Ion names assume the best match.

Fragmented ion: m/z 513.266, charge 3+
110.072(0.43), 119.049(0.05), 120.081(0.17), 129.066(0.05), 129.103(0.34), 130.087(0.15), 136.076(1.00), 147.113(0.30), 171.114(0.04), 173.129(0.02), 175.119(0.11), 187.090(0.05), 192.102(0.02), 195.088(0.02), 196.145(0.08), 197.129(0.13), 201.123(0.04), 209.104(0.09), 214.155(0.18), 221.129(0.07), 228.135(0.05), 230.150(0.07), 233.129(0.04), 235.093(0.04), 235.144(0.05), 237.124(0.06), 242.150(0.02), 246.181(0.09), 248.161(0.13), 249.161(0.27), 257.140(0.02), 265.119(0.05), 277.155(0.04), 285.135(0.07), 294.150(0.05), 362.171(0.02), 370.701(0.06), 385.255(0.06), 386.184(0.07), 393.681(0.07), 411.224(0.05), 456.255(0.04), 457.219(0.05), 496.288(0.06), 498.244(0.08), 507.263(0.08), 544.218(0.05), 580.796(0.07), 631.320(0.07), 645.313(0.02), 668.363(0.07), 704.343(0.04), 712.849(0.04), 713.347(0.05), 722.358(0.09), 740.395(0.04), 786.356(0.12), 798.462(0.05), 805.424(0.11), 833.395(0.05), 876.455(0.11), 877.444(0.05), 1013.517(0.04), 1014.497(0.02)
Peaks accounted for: y1 +K at 147.113, y2 +T at 248.161, y3 +Y at 411.224, y6 +GVT at 668.363, y7 +H at 805.424, y8 +A at 876.455, y9 +H at 1013.517, y9(2+) at 507.263, y10(2+) +F at 580.796, y11(2+) +T at 631.320, y12(2+) +Y at 712.849, b2 +IY at 277.155, y1-H2O at 129.103, y1-NH3 at 130.087, y2-H2O at 230.150, y12-NH3(2+) at 704.343, a2 at 249.161, int. VT-CO at 173.129, int. HG at 195.088, int. VT at 201.123, int. HA at 209.104, int. YT-CO at 237.124, int. FH-CO at 257.140, int. YT at 265.119, int. FH at 285.135, int. TFH at 386.184, int. TFHA at 457.219, imm(H) at 110.072, imm(F) at 120.081, imm(Y) at 136.076, y12(2+) isotope at 713.347
Leading candidate: IYTFHAHGVTYTK
How sure: 0.99
Not ruled out: none
Formula: C73H104N18O19
Monoisotopic mass: 1536.7725 Da
Matched intensity: 68%
Bond coverage: 10 of 12
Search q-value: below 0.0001
From protein: Ceruloplasmin (Cp, Q61147)
Position in protein: 116-128
Measured neutral mass: 1536.776 Da

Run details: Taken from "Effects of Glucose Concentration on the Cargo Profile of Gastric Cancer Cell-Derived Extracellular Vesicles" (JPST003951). Sampled organism(s): Mus musculus. Conditions of this sample: strain: GAN-KP gastric cancer cells; material: extracellular vesicles from conditioned medium. Digestion protease: trypsin. The measurements were made on Q Exactive.